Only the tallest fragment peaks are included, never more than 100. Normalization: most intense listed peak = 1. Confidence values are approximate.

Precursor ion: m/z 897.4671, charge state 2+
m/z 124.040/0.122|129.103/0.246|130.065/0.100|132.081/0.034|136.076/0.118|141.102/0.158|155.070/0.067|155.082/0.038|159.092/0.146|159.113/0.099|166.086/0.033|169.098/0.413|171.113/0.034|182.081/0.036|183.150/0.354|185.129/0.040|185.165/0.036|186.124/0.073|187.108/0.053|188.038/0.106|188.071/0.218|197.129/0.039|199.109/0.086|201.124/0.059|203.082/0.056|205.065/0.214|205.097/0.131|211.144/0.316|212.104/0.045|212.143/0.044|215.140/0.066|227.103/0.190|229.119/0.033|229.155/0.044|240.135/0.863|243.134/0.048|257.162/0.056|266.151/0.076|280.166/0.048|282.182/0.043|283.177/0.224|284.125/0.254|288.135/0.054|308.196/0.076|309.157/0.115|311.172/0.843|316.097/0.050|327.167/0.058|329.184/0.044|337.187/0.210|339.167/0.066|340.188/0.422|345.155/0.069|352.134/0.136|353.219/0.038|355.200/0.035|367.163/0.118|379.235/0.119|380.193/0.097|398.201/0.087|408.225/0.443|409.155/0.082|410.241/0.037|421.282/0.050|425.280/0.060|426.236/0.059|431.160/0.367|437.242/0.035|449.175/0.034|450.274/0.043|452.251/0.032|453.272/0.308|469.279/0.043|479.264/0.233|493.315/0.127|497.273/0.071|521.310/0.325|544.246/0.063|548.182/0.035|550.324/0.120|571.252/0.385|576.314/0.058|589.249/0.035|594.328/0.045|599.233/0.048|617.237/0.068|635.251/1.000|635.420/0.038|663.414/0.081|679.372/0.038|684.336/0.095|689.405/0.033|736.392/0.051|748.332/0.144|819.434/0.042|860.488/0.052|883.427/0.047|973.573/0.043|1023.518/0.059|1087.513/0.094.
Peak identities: 159.092: immonium W, 159.113: a2, 169.098: b2-H2O, 187.108: b2, 205.097: y1, 240.135: int(PAA), 266.151: b3-H2O, 282.182: int(API), 284.125: int(PEG), 288.135: y2-CH4SO, 308.196: int(PIP), 311.172: int(PAAA), 337.187: b4-H2O, 340.188: int(PIE), 345.155: y3-CH4SO, 352.134: y2, 353.219: int(AAPI), 355.200: b4, 379.235: int(APIP), 408.225: b5-H2O, 409.155: y3, 421.282: int(PIPI), 426.236: b5, 431.160: int(PEGM(+15.99)), 453.272: int(IPIE), 469.279: a6, 479.264: b6-H2O, 497.273: b6, 521.310: int(PAAAPI), 550.324: int(PIPIE), 571.252: y5-CH4SO, 576.314: b7-H2O, 594.328: b7, 617.237: y5-H2O, 635.251: y5, 663.414: int(PIPIEL), 679.372: int(PIELPE), 684.336: y6-CH4SO, 689.405: b8-H2O, 748.332: y6, 1023.518: y9-CH4SO, 1087.513: y9
Candidates:
1. SVPAAAPIPIELPEGM(+15.99)W 0.99
Modified residues: oxidation on M16
Chemical formula: C83H128N18O24S
Monoisotopic mass: 1792.9070 Da
Mass error: +7.1 ppm
Matched intensity: 63%
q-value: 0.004
Cleavage: one end was not made by the enzyme
Order not shown by the fragments: S1-V2, P3-A4, P9-E11, P13-E14

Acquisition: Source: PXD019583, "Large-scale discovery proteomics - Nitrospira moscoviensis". Organism(s): Nitrospira moscoviensis. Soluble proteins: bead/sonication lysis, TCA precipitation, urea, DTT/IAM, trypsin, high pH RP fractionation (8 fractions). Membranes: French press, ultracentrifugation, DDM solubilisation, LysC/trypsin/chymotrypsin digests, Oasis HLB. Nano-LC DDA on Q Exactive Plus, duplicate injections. Recorded for this sample: strain: M-1; genome: NZ_CP011801.1; material: cells; medium: NOB mineral salts medium with nitrite; setting: membrane bioreactor, steady state; extract: membrane protein fraction (DDM solubilised). Proteins were subjected to digestion with chymotrypsin.